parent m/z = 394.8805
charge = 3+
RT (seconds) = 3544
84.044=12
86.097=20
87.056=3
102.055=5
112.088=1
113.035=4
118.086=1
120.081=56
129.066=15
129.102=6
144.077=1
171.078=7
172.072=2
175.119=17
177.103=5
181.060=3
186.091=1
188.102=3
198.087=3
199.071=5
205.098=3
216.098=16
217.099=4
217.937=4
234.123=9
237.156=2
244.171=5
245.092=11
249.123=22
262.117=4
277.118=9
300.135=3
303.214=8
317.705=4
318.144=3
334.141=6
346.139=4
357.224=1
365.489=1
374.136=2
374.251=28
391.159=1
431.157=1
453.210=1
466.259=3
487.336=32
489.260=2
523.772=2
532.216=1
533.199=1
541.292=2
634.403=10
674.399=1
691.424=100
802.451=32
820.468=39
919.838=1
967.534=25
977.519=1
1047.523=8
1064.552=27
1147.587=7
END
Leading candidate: TNFEGFLAKR
Certainty: 0.99
PTMs: none | Calculated monoisotopic mass: 1181.6193 Da | Precursor error: +0.3 ppm | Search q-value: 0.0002 | From protein: Vacuolar protein sorting-associated protein 53 homolog (VPS53, Q5VIR6) | Protein positions: 352-361 | Organism: Homo sapiens | Precursor neutral mass: 1181.620 Da | Residues the ladder does not order: none
Fragment ions: {"175.119": "y1 +R", "303.214": "y2 +K", "374.251": "y3 +A", "487.336": "y4 +L", "244.171": "y4^2", "634.403": "y5 +F", "317.705": "y5^2", "691.424": "y6 +G", "820.468": "y7 +E", "967.534": "y8 +F", "541.292": "y9^2 +N", "216.098": "b2 +TN", "357.224": "y3-17", "674.399": "y6-17", "802.451": "y7-18", "1064.552": "y9-17", "198.087": "b2-18", "199.071": "b2-17", "346.139": "b3-17", "188.102": "a2", "177.103": "internal-GF-28", "205.098": "internal-GF", "234.123": "internal-NF-28", "249.123": "internal-FE-28", "262.117": "internal-NF", "277.118": "internal-FE", "334.141": "internal-FEG", "391.159": "internal-NFE", "84.044": "immonium E-18", "86.097": "immonium L/I", "87.056": "immonium N", "102.055": "immonium E", "112.088": "immonium R-17", "120.081": "immonium F"}

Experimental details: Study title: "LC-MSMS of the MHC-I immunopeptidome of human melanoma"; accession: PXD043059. Taxon: Homo sapiens. The sample: extract: MHC class I immunoprecipitated peptides. Take into account that no protease digestion was applied to these peptides. What were the spectra measured on? orbitrap.